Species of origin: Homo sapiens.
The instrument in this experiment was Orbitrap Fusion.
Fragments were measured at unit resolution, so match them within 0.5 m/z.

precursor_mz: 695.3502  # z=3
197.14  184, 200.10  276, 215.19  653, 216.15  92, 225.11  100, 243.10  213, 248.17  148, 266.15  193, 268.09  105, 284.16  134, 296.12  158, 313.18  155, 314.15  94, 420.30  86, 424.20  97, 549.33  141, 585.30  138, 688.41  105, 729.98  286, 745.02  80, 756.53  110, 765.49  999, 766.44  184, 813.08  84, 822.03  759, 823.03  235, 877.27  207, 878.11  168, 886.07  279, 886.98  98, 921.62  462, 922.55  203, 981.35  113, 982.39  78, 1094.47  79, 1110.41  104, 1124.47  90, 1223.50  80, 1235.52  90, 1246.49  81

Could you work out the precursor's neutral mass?
Computed: 2083.029 Da. Method: (m/z − 1.00728) × 3.

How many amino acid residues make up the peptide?
Number of residues: 18.

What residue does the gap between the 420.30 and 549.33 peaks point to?
The gap equals 129.03 and corresponds to glutamate (E), which has a residue mass of 129.04.

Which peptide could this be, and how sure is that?
* ELAQIAGR(+10)PTEDEDEK(+8)EK(+8) 99%

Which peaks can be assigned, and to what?
215.19 -> a2; 225.11 -> b2-H2O; 243.10 -> b2; 266.15 -> y2-H2O; 284.16 -> y2; 296.12 -> b3-H2O; 420.30 -> y3; 424.20 -> b4-H2O; 549.33 -> y4; 729.98 -> y12++; 756.53 -> y13-H2O++; 765.49 -> y13++; 813.08 -> y14-H2O++; 822.03 -> y14++; 886.07 -> y15++; 921.62 -> y16++; 1235.52 -> y10